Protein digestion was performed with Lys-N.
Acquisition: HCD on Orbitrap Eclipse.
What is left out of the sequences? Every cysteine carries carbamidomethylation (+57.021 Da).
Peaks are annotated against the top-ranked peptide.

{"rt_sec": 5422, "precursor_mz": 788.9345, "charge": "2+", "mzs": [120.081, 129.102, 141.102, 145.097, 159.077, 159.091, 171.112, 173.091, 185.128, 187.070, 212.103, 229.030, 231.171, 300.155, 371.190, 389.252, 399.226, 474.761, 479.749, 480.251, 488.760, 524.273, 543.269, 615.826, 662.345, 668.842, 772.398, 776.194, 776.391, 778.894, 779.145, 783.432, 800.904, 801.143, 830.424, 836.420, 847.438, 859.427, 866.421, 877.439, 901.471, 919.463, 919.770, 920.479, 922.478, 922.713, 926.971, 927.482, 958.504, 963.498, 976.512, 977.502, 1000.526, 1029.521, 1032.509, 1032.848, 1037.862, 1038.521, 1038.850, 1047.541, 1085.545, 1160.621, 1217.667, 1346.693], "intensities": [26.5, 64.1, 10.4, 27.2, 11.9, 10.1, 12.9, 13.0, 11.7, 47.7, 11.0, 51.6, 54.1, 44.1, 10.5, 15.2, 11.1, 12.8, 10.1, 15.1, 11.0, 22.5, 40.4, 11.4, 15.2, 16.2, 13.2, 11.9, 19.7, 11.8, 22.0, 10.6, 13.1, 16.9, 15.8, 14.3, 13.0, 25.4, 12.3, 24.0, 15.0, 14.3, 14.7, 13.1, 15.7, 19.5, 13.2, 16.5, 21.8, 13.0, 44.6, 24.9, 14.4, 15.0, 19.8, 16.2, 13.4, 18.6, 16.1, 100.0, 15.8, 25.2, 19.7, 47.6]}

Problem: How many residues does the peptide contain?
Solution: 15 residues in total.

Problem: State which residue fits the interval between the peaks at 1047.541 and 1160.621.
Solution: The gap comes to 113.080. The residue that fits is leucine or isoleucine (L/I), residue mass 113.084.

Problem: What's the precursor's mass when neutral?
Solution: It is 1575.854 Da, since (m/z − 1.00728) × 2 gives that value.

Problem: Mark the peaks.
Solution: 120.081 is imm F; 231.171 is y2; 300.155 is LGE internal; 371.190 is ALGE internal; 389.252 is b3; 399.226 is y4-H2O; 479.749 is b9-H2O++; 480.251 is b9-NH3++; 488.760 is b9++; 524.273 is b10++; 662.345 is b6; 772.398 is b7-H2O; 859.427 is b8-H2O; 877.439 is b8; 958.504 is b9-H2O; 976.512 is b9; 1029.521 is b10-H2O; 1047.541 is b10; 1160.621 is b11; 1217.667 is b12; 1346.693 is b13

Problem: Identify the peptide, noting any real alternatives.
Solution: KFISADQSVALGELV
Confidence: very high